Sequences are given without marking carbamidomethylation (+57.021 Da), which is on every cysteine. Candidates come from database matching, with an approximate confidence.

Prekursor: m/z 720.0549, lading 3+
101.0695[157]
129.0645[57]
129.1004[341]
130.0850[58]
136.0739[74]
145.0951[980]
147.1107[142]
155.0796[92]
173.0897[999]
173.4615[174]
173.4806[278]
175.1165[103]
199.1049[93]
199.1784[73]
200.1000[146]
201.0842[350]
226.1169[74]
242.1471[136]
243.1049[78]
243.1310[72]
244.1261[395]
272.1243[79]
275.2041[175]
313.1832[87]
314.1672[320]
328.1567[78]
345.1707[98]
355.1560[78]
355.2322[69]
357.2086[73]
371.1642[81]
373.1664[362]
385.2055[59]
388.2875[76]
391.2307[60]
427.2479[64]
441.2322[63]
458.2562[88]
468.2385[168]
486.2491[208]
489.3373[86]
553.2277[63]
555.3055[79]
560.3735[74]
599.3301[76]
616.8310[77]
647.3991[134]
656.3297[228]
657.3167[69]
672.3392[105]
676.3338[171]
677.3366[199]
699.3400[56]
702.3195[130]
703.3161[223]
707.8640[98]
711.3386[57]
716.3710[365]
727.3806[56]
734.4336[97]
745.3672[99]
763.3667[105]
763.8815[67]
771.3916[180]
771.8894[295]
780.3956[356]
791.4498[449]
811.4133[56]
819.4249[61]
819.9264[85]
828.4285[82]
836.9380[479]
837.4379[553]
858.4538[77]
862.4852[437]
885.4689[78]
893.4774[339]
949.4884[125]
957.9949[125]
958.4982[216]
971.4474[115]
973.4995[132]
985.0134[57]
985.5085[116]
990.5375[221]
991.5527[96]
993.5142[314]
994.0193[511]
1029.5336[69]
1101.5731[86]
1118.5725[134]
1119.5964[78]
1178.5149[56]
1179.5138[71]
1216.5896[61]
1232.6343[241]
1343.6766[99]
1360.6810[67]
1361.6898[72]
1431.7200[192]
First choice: TAAELLQAQNQQAGSSATLKK, 99%
Modified residues: none; Elemental formula: C90H156N28O33; Calculated mass: 2157.1390 Da; Error: +1.8 ppm; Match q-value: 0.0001; Residues whose order the peaks leave open: T1-A2, N10-Q11
Fragment assignments:
y1	147.1107
y2	275.2041
y3	388.2875
y4	489.3373
y5	560.3735
y6	647.3991
y7	734.4336
y8	791.4498
y9	862.4852
y10	990.5375
y12	1232.6343
y12^2	616.8310
y13	1360.6810
y14	1431.7200
y14^2	716.3710
y15^2	780.3956
y16^2	836.9380
y17^2	893.4774
y18^2	957.9949
y19^2	993.5142
b2	173.0897
b3	244.1261
b4	373.1664
b5	486.2491
b6	599.3301
b7	727.3806
y1-H2O	129.1004
y1-NH3	130.0850
y11-NH3	1101.5731
y13-NH3	1343.6766
y13-NH3^2	672.3392
y14-NH3^2	707.8640
y15-H2O^2	771.3916
y15-NH3^2	771.8894
y16-NH3^2	828.4285
y18-NH3^2	949.4884
y19-NH3^2	985.0134
b2-H2O	155.0796
b3-H2O	226.1169
b4-H2O	355.1560
b5-H2O	468.2385
a2	145.0951
a4	345.1707
a5	458.2562
int. AG	129.0645
int. QA	200.1000
int. AE	201.0842
int. LQ	242.1471
int. QN	243.1049
int. EL	243.1310
int. LQA	313.1832
int. AEL	314.1672
int. QAQ	328.1567
int. QNQ	371.1642
int. AAEL	385.2055
int. AELL	427.2479
Imm-Q	101.0695
y16^2 iso1	837.4379
y18^2 iso1	958.4982
y19-NH3^2 iso1	985.5085
y19^2 iso1	994.0193
y13 iso1	1361.6898

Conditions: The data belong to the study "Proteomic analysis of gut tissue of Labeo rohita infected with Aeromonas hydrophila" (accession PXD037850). Taxonomy: Labeo rohita. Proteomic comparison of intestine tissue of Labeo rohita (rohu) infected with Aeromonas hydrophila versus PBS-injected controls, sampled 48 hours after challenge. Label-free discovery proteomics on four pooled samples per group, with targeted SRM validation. Sample details: material: intestine tissue; treatment: vehicle (PBS injection); time: 48 hours post infection. The proteins underwent trypsin digestion. Instrument = Orbitrap Fusion; fragmentation = HCD.